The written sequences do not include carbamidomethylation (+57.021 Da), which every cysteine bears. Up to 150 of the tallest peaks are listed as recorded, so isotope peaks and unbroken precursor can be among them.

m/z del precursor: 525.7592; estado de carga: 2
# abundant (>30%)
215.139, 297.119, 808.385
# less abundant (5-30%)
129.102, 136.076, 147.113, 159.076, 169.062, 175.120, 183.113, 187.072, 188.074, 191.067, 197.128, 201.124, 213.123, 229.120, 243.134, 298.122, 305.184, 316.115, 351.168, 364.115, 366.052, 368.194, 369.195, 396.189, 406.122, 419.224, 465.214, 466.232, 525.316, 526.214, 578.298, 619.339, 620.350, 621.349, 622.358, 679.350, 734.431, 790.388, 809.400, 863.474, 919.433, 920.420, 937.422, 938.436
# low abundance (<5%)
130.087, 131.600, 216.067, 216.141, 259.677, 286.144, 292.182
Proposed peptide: LEETICSAK [secure]
Monoisotopic mass: 1049.5063 Da
Error: -2.3 ppm
Share of listed intensity explained: 40%
Measured neutral mass: 1049.504 Da
Peptide ends: one end was not made by the enzyme
Peak labels: [(808.39, "y7"), (215.14, "a2"), (243.13, "b2"), (937.42, "y8"), (465.21, "y4"), (679.35, "y6"), (305.18, "y3"), (790.39, "y7-H2O"), (396.19, "y7-NH3++"), (201.12, "y2-NH3"), (147.11, "y1"), (578.30, "y5"), (159.08, "internal-SA"), (920.42, "y8-NH3"), (129.10, "y1-H2O"), (919.43, "y8-H2O"), (216.14, "a2 iso1"), (130.09, "y1-NH3")]

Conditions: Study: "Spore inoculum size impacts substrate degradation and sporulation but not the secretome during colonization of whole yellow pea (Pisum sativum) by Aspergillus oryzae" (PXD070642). The study's record names Lathyrus oleraceus and Aspergillus oryzae RIB40. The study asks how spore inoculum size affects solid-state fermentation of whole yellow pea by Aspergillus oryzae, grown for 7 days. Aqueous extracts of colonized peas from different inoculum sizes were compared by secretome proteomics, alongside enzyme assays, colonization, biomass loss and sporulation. Protein digestion was performed with trypsin. The data come from Orbitrap Exploris 480.